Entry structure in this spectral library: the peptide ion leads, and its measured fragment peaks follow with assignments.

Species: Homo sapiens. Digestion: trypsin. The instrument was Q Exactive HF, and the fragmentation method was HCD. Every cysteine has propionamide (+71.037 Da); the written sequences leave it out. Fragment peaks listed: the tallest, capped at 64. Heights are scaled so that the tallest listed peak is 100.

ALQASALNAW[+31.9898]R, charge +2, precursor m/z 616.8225
- 86.0965 | 67 <immonium L/I>
- 94.3808 | 5
- 101.0708 | 100 <immonium Q>
- 102.2741 | 4
- 110.0711 | 7
- 120.0804 | 11
- 129.1017 | 12
- 130.0858 | 7
- 131.1172 | 5
- 136.0751 | 6
- 147.1121 | 8
- 154.0966 | 6
- 155.0807 | 9
- 157.1328 | 92 <a2>
- 158.0919 | 5 <y1-NH3>
- 159.0754 | 4 <internal-AS>
- 172.1072 | 14 <internal-QA-CO>
- 175.1181 | 19 <y1>
- 182.0917 | 8
- 183.0755 | 4
- 185.1275 | 48 <b2>
- 200.1019 | 19 <internal-QA>
- 202.1542 | 6
- 212.1017 | 7 <internal-ASA-H2O>
- 230.1124 | 4 <internal-ASA>
- 242.1485 | 13 <internal-LQ>
- 269.1225 | 6 <internal-QAS-H2O>
- 270.1075 | 9
- 287.1326 | 4 <internal-QAS>
- 294.1798 | 9
- 295.1397 | 6
- 313.1495 | 6
- 313.1850 | 44 <b3>
- 323.1334 | 11
- 325.1854 | 6
- 339.2008 | 4
- 340.1595 | 4
- 341.1441 | 14
- 341.1813 | 8
- 343.1942 | 4 <internal-ASAL>
- 376.1591 | 20 <y2-NH3>
- 384.2222 | 11 <b4>
- 393.1857 | 7 <y2>
- 453.2417 | 5 <b5-H2O>
- 464.2225 | 20 <y3>
- 506.7503 | 6
- 515.7543 | 44 <y9-H2O 2+>
- 524.2784 | 4 <b6-H2O>
- 561.2381 | 10 <y4-NH3>
- 578.2651 | 56 <y4>
- 589.2308 | 4
- 603.2889 | 8
- 691.3481 | 52 <y5>
- 754.4121 | 4
- 762.3843 | 46 <y6>
- 831.4058 | 4 <y7-H2O>
- 832.4037 | 4
- 849.4160 | 95 <y7>
- 902.4438 | 6 <y8-H2O>
- 903.4343 | 4 <y8-NH3>
- 920.4528 | 91 <y8>
- 1030.4967 | 4 <y9-H2O>
- 1031.4851 | 14 <y9-NH3>
- 1048.5117 | 23 <y9>
Estimated confidence: 90%

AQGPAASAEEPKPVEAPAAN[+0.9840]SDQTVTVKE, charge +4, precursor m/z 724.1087
- 200.1024 | 55 <b2>
- 226.1178 | 17 <internal-GPA>
- 226.1544 | 24 <internal-PK>
- 240.1337 | 31 <internal-PAA>
- 257.1237 | 14 <b3>
- 259.1273 | 7 <y2-NH3>
- 269.1600 | 8
- 274.0913 | 7
- 276.1546 | 100 <y2>
- 297.1551 | 19 <internal-GPAA>
- 326.1719 | 17 <internal-PVE>
- 337.1501 | 21 <b4-NH3>
- 355.1594 | 23 <internal-PAAN[+0.9840]>
- 375.2233 | 19 <y3>
- 397.2068 | 26 <internal-PVEA>
- 408.1838 | 24 <b5-NH3>
- 476.2708 | 57 <y4>
- 496.2521 | 21 <b6>
- 529.1893 | 8
- 551.3168 | 27 <internal-PKPVE>
- 565.2822 | 7
- 575.3384 | 15 <y5>
- 578.7880 | 7
- 622.3539 | 62 <internal-PKPVEA>
- 628.2531 | 14
- 667.8271 | 20
- 676.3835 | 37 <y6>
- 680.8271 | 14 <y13 2+>
- 681.3365 | 14
- 713.3130 | 17
- 716.8536 | 6
- 731.8610 | 27 <b15 2+>
- 733.3829 | 17
- 746.0692 | 20
- 751.3937 | 17
- 758.3705 | 8 <b16-H2O 2+>
- 767.3747 | 32 <b16 2+>
- 768.3953 | 7
- 783.3606 | 16 <b9>
- 787.4099 | 15 <y7-NH3>
- 790.4474 | 16
- 804.4436 | 19 <y7>
- 813.4239 | 13
- 813.7645 | 22
- 851.4213 | 7 <b18 2+>
- 861.4814 | 8
- 880.4351 | 13
- 902.4815 | 13
- 912.4058 | 25 <b10>
- 919.4700 | 43 <y8>
- 1006.5034 | 26 <y9>
- 1038.5059 | 26
- 1119.5643 | 8
- 1120.5325 | 8
- 1121.5291 | 58 <y10>
- 1123.5161 | 7
- 1151.5343 | 8 <b24-NH3 2+>
- 1174.5549 | 14 <y11-H2O>
- 1192.5698 | 44 <y11>
- 1206.5906 | 15
- 1263.6160 | 26
- 1277.6354 | 16
- 1278.6224 | 15
- 1334.6561 | 26
Estimated confidence: 99%